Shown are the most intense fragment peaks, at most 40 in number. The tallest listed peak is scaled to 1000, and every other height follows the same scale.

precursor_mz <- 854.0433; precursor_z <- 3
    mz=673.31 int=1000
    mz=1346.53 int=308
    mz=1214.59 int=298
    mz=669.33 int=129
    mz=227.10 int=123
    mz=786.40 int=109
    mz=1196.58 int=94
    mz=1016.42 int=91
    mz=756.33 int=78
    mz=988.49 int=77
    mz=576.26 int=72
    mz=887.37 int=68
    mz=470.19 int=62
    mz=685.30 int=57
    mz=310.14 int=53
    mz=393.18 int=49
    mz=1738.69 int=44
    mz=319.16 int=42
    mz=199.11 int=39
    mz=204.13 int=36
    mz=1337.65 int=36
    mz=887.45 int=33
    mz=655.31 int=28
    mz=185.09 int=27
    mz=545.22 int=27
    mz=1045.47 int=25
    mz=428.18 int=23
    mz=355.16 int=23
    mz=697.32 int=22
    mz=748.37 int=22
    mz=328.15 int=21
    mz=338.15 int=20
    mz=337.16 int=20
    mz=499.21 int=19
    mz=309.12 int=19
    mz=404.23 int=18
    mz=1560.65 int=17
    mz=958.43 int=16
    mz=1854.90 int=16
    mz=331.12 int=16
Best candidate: APSENWAMEGGTDPETTLPGAEDGK
Confidence: very strong
Other candidates: none in contention
PTMs: none
Error: +0.4 ppm
Intensity explained: 86%
Bond coverage: 13 of 24
From protein: DNA (cytosine-5)-methyltransferase 1 (Dnmt1, P13864)
Taxon: Mus musculus
Peaks accounted for:
- int. PS, 185.09
- int. PE-CO, 199.11
- y2, 204.13
- int. PE, 227.10
- int. PET-H2O, 310.14
- y3, 319.16
- int. PET, 328.15
- int. SEN, 331.12
- y7(2+), 337.16
- int. PGAE, 355.16
- int. PSEN, 428.18
- int. PGAED, 470.19
- b5, 499.21
- y6, 576.26
- y7-H2O, 655.31
- y7, 673.31
- b6, 685.30
- b7, 756.33
- y8, 786.40
- b8, 887.37
- y9, 887.45
- y10, 988.49
- b9, 1016.42
- y12-H2O, 1196.58
- y12, 1214.59
- b13, 1346.53

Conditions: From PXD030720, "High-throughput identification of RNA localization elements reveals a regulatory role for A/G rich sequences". The biological material was derived from Mus musculus. The study identifies RNA sequence elements in mouse 3′ UTRs that direct transcripts to neurites, using a massively parallel reporter assay in neuronal cell lines. Proteins binding the identified localization elements were found by pull-down with desthiobiotinylated RNA probes from lysates of differentiated CAD or N2a cells, followed by LC-MS/MS. The sample: material: RNA pull-down eluate from differentiated neuronal cell lysate; extract: desthiobiotinylated RNA affinity purification. The protease here was trypsin. Spectrometer: Q Exactive HF. The software merged each recognised isotope cluster into one peak at charge 1.